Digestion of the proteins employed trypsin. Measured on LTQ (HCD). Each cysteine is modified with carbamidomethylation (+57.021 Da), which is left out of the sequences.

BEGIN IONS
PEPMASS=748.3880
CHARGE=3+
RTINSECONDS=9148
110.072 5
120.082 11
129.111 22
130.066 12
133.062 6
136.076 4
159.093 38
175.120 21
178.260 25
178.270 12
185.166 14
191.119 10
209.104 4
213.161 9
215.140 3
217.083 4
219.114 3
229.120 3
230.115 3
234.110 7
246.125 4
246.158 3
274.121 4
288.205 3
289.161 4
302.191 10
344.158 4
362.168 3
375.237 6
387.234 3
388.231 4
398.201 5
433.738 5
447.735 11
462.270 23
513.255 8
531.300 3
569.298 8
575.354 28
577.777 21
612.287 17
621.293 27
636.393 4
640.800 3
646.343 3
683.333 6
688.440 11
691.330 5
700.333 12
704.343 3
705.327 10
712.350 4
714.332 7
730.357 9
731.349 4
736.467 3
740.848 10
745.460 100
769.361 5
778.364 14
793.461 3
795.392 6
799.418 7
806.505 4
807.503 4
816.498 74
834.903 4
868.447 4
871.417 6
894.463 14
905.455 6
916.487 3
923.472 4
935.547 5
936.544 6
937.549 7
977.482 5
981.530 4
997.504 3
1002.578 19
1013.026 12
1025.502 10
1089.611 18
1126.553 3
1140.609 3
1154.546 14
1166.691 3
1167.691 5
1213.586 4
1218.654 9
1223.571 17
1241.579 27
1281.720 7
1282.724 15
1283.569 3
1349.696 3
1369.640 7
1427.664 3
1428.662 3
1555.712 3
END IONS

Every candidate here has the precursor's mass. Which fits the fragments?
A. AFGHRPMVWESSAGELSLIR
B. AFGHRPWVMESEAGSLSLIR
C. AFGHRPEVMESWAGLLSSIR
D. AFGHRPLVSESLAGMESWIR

Chosen: C (AFGHRPEVMESWAGLLSSIR).

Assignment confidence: almost certain
Fragment ions: 110.07 (immonium H), 120.08 (immonium F), 159.09 (immonium W), 175.12 (y1), 191.12 (a2), 217.08 (int(ES)), 219.11 (b2), 229.12 (int(EV)), 246.13 (int(SW-CO)), 274.12 (int(SW)), 288.21 (y2), 375.24 (y3), 398.20 (b7++), 447.74 (b8++), 462.27 (y4), 513.26 (b9++), 569.30 (b5), 575.35 (y5), 577.78 (b10++), 612.29 (b11-H2O++), 621.29 (b11++), 688.44 (y6), 705.33 (b12-H2O++), 714.33 (b12++), 740.85 (b13-H2O++), 745.46 (y7), 769.36 (b14-H2O++), 778.36 (b14++), 795.39 (b7), 816.50 (y8), 834.90 (b15++), 894.46 (b8), 997.50 (a9), 1002.58 (y9), 1013.03 (y18++), 1025.50 (b9), 1089.61 (y10), 1126.55 (a10), 1154.55 (b10), 1213.59 (a11), 1218.65 (y11), 1223.57 (b11-H2O), 1241.58 (b11), 1349.70 (y12), 1427.66 (b12), 1428.66 (b12 iso1), 1555.71 (b14)